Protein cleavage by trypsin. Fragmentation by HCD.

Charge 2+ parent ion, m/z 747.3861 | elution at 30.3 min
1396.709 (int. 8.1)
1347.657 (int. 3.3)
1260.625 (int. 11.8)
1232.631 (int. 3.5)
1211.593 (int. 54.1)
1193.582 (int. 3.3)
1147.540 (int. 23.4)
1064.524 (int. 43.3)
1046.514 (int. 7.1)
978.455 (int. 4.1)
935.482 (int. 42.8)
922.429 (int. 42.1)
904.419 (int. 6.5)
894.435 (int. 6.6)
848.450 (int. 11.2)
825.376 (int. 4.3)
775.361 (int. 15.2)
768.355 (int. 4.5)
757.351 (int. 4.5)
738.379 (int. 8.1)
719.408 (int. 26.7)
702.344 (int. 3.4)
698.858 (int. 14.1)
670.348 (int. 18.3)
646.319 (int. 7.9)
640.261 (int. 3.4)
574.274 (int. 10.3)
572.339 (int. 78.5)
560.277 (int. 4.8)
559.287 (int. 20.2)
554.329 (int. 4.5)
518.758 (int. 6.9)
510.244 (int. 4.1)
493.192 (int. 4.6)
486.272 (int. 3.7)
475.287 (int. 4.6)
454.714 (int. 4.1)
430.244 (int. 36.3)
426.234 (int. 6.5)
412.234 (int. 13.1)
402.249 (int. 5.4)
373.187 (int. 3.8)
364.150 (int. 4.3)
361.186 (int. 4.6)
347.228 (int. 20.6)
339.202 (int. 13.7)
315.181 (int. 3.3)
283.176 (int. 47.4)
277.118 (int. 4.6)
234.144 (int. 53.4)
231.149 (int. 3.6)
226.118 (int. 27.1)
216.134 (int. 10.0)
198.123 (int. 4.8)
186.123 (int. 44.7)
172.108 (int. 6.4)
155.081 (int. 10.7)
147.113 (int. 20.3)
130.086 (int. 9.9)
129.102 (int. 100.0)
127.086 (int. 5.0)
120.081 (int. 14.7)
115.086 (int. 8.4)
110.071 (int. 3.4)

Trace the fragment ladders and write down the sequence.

With a charge of 2+, the precursor at m/z 747.3861 amounts to 1492.758 Da as a neutral molecule.

y series read C-terminus first; origin at water plus a proton (19.018):
y1 147.113: +128.095 = K
y2 234.144: +87.031 = S
y3 347.228: +113.084 = L/I
y4 475.287: +128.059 = Q
y5 572.339: +97.052 = P
y6 719.408: +147.069 = F
y7 848.450: +129.042 = E
y8 935.482: +87.032 = S
y9 1064.524: +129.042 = E
y10 1211.593: +147.069 = F
y12 1396.709: +185.116 = a gap that fits G + K (order open)
MH+ - last y ion: 97.06 = P

Start at 1.007 (a proton) and follow the b series from the N-terminus:
b2 155.081: +154.074 = a gap that fits G + P (order open)
b3 283.176: +128.095 = K
b4 430.244: +147.068 = F
b5 559.287: +129.043 = E
b6 646.319: +87.032 = S
b7 775.361: +129.042 = E
b8 922.429: +147.068 = F
b10 1147.540: +225.111 = a gap that fits P + Q (order open)
b11 1260.625: +113.085 = L/I
b12 1347.657: +87.032 = S
Final b -> MH+ less water: 128.10 = K

Joining the ladders at b 155.081 and y 1396.709: 57.02 = G

PGKFESEFPQISK matches; calculated mass 1492.756 Da. The ladders do not distinguish L from I.

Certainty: 0.99
Fragment ions: 120.081 [Imm-F] | 127.086 [a2] | 129.102 [y1-H2O] | 130.086 [y1-NH3] | 147.113 [y1] | 155.081 [b2] | 186.123 [GK internal] | 198.123 [PQ-CO internal] | 216.134 [y2-H2O] | 226.118 [PQ internal] | 234.144 [y2] | 277.118 [FE internal] | 283.176 [b3] | 339.202 [PQI internal] | 347.228 [y3] | 364.150 [FES internal] | 373.187 [FPQ internal] | 402.249 [a4] | 412.234 [b4-H2O] | 426.234 [PQIS internal] | 430.244 [b4] | 475.287 [y4] | 486.272 [FPQI internal] | 493.192 [FESE internal] | 510.244 [b9²⁺] | 554.329 [y5-H2O] | 559.287 [b5] | 572.339 [y5] | 574.274 [b10²⁺] | 646.319 [b6] | 670.348 [y11²⁺] | 698.858 [y12²⁺] | 719.408 [y6] | 738.379 [parent-H2O²⁺] | 757.351 [b7-H2O] | 775.361 [b7] | 848.450 [y7] | 894.435 [a8] | 904.419 [b8-H2O] | 922.429 [b8] | 935.482 [y8] | 1046.514 [y9-H2O] | 1064.524 [y9] | 1147.540 [b10] | 1193.582 [y10-H2O] | 1211.593 [y10] | 1232.631 [a11] | 1260.625 [b11] | 1347.657 [b12] | 1396.709 [y12]